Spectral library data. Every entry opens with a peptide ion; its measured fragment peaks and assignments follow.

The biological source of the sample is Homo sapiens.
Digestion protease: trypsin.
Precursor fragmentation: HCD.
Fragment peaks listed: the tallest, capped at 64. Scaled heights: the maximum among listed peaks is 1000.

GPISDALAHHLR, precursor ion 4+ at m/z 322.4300
```
110.071 : 510 <imm. H>
115.086 : 37
116.070 : 20
120.080 : 34
127.086 : 296 <a2+>
136.086 : 56
137.116 : 64
155.081 : 317 <b2+>
155.126 : 41
157.133 : 119 <internal AL-CO>
159.065 : 103
166.061 : 85
175.118 : 274 <y1+>
181.108 : 123 <internal AH-CO>
183.148 : 150 <internal PI-CO>
185.128 : 76 <internal AL>
192.076 : 151
203.065 : 19 <internal SD>
207.112 : 54
209.102 : 370 <internal AH>
211.143 : 35 <internal PI>
213.134 : 91 <y3++>
223.154 : 53 <internal HL-CO>
228.097 : 42
234.054 : 37
240.170 : 73 <a3+>
246.054 : 19
251.149 : 76 <internal HL>
252.178 : 78
262.049 : 41
268.164 : 114 <b3+>
274.102 : 37 <internal SDA>
276.064 : 95
281.663 : 719 <y4++>
287.127 : 20
288.202 : 241 <y2+>
298.175 : 39 <internal PIS>
299.663 : 141
305.137 : 37
307.028 : 33
316.476 : 39
317.181 : 536 <y5++>
328.150 : 63
337.185 : 68 <b4-H2O+>
341.180 : 56
346.161 : 64 <internal AHH>
355.196 : 63 <b4+>
370.196 : 37
373.723 : 195 <y6++>
390.223 : 32
408.234 : 60 <y3-NH3+>
409.241 : 80 <y7++>
413.201 : 75 <internal PISD>
425.260 : 1000 <y3+>
435.269 : 41
452.212 : 55 <b5-H2O+>
470.222 : 84 <b5+>
501.265 : 46 <y9-H2O++>
510.271 : 66 <y9++>
513.265 : 32
562.318 : 255 <y4+>
633.356 : 260 <y5+>
711.720 : 50
746.439 : 36 <y6+>
```
Match confidence: secure

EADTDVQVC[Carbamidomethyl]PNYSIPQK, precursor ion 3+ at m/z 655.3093
```
117.103 : 53
129.066 : 49
129.103 : 158 <y1-H2O+>
133.043 : 465 <imm. C(cam)>
136.076 : 187 <imm. Y>
147.113 : 105 <y1+>
155.082 : 54
157.097 : 57
173.092 : 63 <a2+>
183.077 : 81 <b2-H2O+>
187.072 : 102
187.108 : 73 <internal DV-CO>
199.072 : 48 <internal DT-H2O>
212.103 : 184 <internal PN>
215.103 : 49 <internal DV>
217.082 : 76 <internal DT>
226.119 : 242 <internal PQ>
228.135 : 106 <internal VQ>
244.166 : 86
251.103 : 94 <internal YS>
258.144 : 52 <y2-NH3+>
260.107 : 50 <internal VC[Carbamidomethyl]>
261.156 : 96
279.097 : 48
298.104 : 81 <b3-H2O+>
302.099 : 346
332.109 : 69 <internal DTD>
337.188 : 54
343.164 : 54 <internal DVQ>
372.225 : 1000 <y3+>
375.167 : 93 <internal PNY>
381.141 : 80
389.214 : 111
399.152 : 94 <b4-H2O+>
419.157 : 50
437.168 : 151
444.188 : 102
462.196 : 74 <internal PNYS>
465.163 : 100
485.311 : 77 <y4+>
490.263 : 195
496.169 : 169
514.179 : 251 <b5-H2O+>
532.187 : 147 <b5+>
557.273 : 85
572.343 : 95 <y5+>
575.281 : 50 <internal PNYSI>
603.348 : 171
613.248 : 138 <b6-H2O+>
631.258 : 151 <b6+>
714.386 : 54
732.390 : 432
735.414 : 98 <y6+>
741.304 : 64 <b7-H2O+>
759.316 : 179 <b7+>
840.373 : 49 <b8-H2O+>
845.474 : 250
849.451 : 65 <y7+>
858.383 : 76 <b8+>
929.473 : 49 <y8-NH3+>
946.501 : 459 <y8+>
1008.540 : 54
1106.535 : 98 <y9+>
1152.567 : 53
```
Match confidence: secure

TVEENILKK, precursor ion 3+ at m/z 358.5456
```
113.071 : 31
115.087 : 35
128.107 : 76
129.066 : 20
129.103 : 417 <y1-H2O+>
130.087 : 123 <y1-NH3+>
136.076 : 22
141.066 : 52
143.082 : 25
143.118 : 28
147.113 : 201 <y1+>
155.118 : 68
157.134 : 30
158.093 : 22
167.082 : 24
173.129 : 1000 <a2+>
175.119 : 154
183.113 : 44 <b2-H2O+>
185.129 : 20
187.145 : 49
195.077 : 56
200.140 : 53 <internal NI-CO>
201.124 : 274 <b2+>
213.087 : 60
228.135 : 46 <internal NI>
229.118 : 60 <internal VE>
231.098 : 82 <internal EE-CO>
241.082 : 122 <internal EE-H2O>
242.187 : 121 <internal LK>
244.093 : 35 <internal EN>
257.198 : 56 <y2-H2O+>
258.182 : 24 <y2-NH3+>
259.093 : 51 <internal EE>
260.197 : 21
275.208 : 182 <y2+>
288.008 : 17
288.203 : 21
308.156 : 21
324.203 : 23
337.115 : 23
341.218 : 25 <internal NIL>
342.215 : 23
355.125 : 194 <internal EEN-H2O>
373.136 : 66 <internal EEN>
388.292 : 213 <y3+>
423.187 : 38
428.251 : 33 <y7-H2O++>
440.215 : 111
441.212 : 34
468.210 : 56
476.284 : 64
486.217 : 24 <internal EENI>
487.296 : 35
501.376 : 67 <y4+>
532.274 : 18
573.354 : 26
575.352 : 25
598.396 : 22 <y5-NH3+>
615.420 : 109 <y5+>
619.288 : 46
725.384 : 19
727.403 : 18
744.463 : 83 <y6+>
873.506 : 59 <y7+>
```
Match confidence: secure

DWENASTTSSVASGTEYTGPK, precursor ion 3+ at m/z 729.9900
```
110.072 : 56
129.103 : 186 <y1-H2O+>
130.065 : 89
130.086 : 63 <y1-NH3+>
132.082 : 57
136.076 : 148 <imm. Y>
143.046 : 83
147.113 : 192 <y1+>
155.082 : 73 <internal GP>
159.077 : 80 <internal AS>
159.093 : 70 <imm. W>
159.113 : 70
175.119 : 82
186.088 : 55 <internal NA>
187.086 : 70
203.103 : 94 <internal TT>
212.104 : 87
228.135 : 74
231.097 : 232 <internal TE>
240.098 : 228
244.166 : 162 <y2+>
258.110 : 56
274.119 : 642 <a2+>
284.103 : 197 <b2-H2O+>
301.187 : 379 <y3+>
302.114 : 675 <b2+>
325.187 : 61
353.181 : 174
402.236 : 200 <y4+>
410.205 : 91
411.152 : 84
431.158 : 88 <b3+>
463.221 : 64
480.173 : 52
493.243 : 182
497.449 : 54
511.251 : 66
517.281 : 57
564.277 : 95
565.299 : 239 <y5+>
591.249 : 55
616.232 : 277 <b5+>
672.362 : 92
686.386 : 263
694.337 : 168 <y6+>
732.391 : 71
768.291 : 61
771.424 : 258
795.387 : 248 <y7+>
834.396 : 52 <y8-H2O+>
842.465 : 339
845.479 : 211
852.410 : 719 <y8+>
888.349 : 54
921.429 : 205 <y9-H2O+>
939.442 : 892 <y9+>
943.513 : 76
955.577 : 77
992.473 : 213 <y10-H2O+>
1000.536 : 155
1010.482 : 1000 <y10+>
1025.387 : 63
1043.406 : 154
1114.450 : 90
```
Match confidence: probable